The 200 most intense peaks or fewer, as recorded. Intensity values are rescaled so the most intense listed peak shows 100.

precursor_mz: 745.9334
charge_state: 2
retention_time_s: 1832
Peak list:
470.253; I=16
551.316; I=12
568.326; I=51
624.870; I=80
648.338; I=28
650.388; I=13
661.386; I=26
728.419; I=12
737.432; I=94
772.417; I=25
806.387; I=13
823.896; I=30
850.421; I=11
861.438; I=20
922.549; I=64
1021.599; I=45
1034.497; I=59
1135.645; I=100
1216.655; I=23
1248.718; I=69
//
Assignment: EIINVK(+57.02)SFIDKK
ID confidence: medium, 75%
Ions assigned:
1135.645 → y9
737.432 → y6
624.870 → y10^2
1248.718 → y10
922.549 → y7
568.326 → y9^2
1021.599 → y8
1216.655 → b10
470.253 → b4
650.388 → y5
551.316 → b9^2

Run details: Sample organism: Arabidopsis thaliana. Protein digestion was performed with trypsin. Source instrument: Q Exactive.